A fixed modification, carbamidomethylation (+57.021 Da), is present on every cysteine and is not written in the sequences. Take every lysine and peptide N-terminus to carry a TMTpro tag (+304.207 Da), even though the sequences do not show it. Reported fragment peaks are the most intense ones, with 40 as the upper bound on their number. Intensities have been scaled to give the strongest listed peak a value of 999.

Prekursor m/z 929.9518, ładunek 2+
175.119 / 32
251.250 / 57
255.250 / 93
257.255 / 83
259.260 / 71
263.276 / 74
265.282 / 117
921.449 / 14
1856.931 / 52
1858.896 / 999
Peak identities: {"y1": 175.119, "precursor-17^2": 921.449, "precursor": 1858.896}
Candidate: SGQLVSCSMDDTVR
Conf.: tentative, 60%

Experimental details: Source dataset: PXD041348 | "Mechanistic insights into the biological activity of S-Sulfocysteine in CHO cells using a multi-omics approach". The biological source of the sample is Cricetulus griseus. Recorded for this sample: run type: fraction series; strain: CHO-K1 GS; material: cells; extract: tryptic peptides, high pH reversed-phase fraction; fraction: fraction 2. The proteins had been digested by trypsin. The peptides were measured on timsTOF Pro.